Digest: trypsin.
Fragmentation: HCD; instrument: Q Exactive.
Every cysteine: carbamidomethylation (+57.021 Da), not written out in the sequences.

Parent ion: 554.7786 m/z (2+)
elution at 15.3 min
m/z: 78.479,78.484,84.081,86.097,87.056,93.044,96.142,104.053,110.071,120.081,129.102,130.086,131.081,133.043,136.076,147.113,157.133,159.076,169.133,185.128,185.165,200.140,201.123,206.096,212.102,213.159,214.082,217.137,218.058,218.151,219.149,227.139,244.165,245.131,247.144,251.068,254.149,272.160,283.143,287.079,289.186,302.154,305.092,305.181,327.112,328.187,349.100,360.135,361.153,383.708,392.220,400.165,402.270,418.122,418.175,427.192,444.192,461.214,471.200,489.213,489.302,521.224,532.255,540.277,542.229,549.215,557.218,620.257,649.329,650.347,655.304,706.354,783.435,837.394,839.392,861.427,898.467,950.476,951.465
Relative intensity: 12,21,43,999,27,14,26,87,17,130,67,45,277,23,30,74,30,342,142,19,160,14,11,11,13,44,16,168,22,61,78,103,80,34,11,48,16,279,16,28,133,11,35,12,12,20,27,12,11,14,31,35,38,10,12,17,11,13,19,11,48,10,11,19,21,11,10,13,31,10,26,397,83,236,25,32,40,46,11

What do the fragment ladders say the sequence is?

The neutral mass of the precursor (m/z 554.7786, 2+) is 1107.543 Da.

The y ions, taken from the C-terminus, build up from water plus a proton (19.018):
y1 147.113: +128.095 = K
y2 218.151: +71.038 = A
y3 289.186: +71.035 = A
y4 402.270: +113.084 = L/I
y5 489.302: +87.032 = S
y6 649.329: +160.027 = C(+57.02)
y7 706.354: +57.025 = G
y8 837.394: +131.040 = M
y9 950.476: +113.082 = L/I
How far from the last y ion to MH+? 158.07 = a gap (could be A + S, or G + T, in either order)

b ladder, read from the N-terminal end, beginning with a proton (1.007):
b2 159.076: +158.069 = a gap (could be A + S, or G + T, in either order)
b3 272.160: +113.084 = L/I
b(n) 620.257: +348.097 = residues left unassigned

What the steps support is {158.069}LMGCSLAAK; they leave the rest open. Each L may be isoleucine.

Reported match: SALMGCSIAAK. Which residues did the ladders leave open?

- SA: calculated 158.069, observed 158.069
The peptide's calculated mass is 1107.542 Da.

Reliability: secure, 99%
Peak assignments: 84.08 (imm. K-17) | 86.10 (imm. L/I) | 104.05 (imm. M) | 129.10 (y(1)-18) | 130.09 (y(1)-17) | 131.08 (a(2)) | 133.04 (imm. C(cam)) | 147.11 (y(1)) | 157.13 (internal AL-28) | 159.08 (b(2)) | 185.13 (internal AL) | 200.14 (y(2)-18) | 201.12 (y(2)-17) | 217.14 (internal LM-28) | 218.06 (internal GC) | 218.15 (y(2)) | 244.17 (a(3)) | 245.13 (internal LM) | 254.15 (b(3)-18) | 272.16 (b(3)) | 287.08 (internal GCS-18) | 289.19 (y(3)) | 302.15 (internal LMG) | 305.09 (internal GCS) | 349.10 (internal MGC) | 361.15 (internal CSI) | 402.27 (y(4)) | 418.18 (internal GCSI) | 489.30 (y(5)) | 620.26 (b(6)) | 649.33 (y(6)) | 706.35 (y(7)) | 837.39 (y(8)) | 950.48 (y(9))